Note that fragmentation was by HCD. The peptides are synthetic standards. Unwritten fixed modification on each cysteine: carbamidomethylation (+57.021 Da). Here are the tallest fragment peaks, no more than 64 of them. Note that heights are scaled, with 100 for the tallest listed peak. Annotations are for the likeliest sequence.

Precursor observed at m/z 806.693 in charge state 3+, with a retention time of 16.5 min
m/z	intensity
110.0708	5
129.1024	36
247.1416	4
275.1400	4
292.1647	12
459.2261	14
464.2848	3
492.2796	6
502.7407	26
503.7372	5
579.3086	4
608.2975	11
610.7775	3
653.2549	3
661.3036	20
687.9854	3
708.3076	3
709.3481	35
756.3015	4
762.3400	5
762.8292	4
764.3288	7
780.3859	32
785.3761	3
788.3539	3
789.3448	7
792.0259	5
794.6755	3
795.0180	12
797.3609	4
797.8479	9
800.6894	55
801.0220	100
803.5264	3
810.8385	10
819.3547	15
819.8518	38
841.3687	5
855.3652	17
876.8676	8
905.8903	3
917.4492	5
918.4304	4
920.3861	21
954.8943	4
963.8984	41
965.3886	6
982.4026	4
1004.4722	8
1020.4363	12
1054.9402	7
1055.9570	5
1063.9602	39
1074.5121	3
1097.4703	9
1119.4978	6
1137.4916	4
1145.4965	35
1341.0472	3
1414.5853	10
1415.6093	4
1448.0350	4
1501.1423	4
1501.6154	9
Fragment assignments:
608.2975 y6
709.3481 y7
780.3859 y8
917.4492 y9
459.2261 y9^2
1004.4722 y10
502.7407 y10^2
1119.4978 y11
610.7775 y12^2
661.3036 y13^2
762.3400 y15^2
819.3547 y16^2
876.8676 y17^2
920.3861 y18^2
963.8984 y19^2
1020.4363 y20^2
1063.9602 y21^2
1145.4965 y22^2
292.1647 b2
492.2796 b4
579.3086 b5
1097.4703 b10
1414.5853 b13
1501.6154 b14
819.8518 b15^2
855.3652 b16^2
905.8903 b17^2
954.8943 y19-H2O^2
1054.9402 y21-H2O^2
275.1400 b2-NH3
810.8385 b15-H2O^2
464.2848 a4
800.6894 parent-H2O^3
801.0220 parent-NH3^3
110.0708 immonium H
Sequence: KYSISSDNSDTTDSHATSTSASR
Confidence in the match: 99%
Modifications: none | Elemental formula: C95H152N30O44 | Theoretical neutral mass: 2417.0579 Da | Intensity explained: 79% | Stretches of unproven order: S9-D10, S18-R23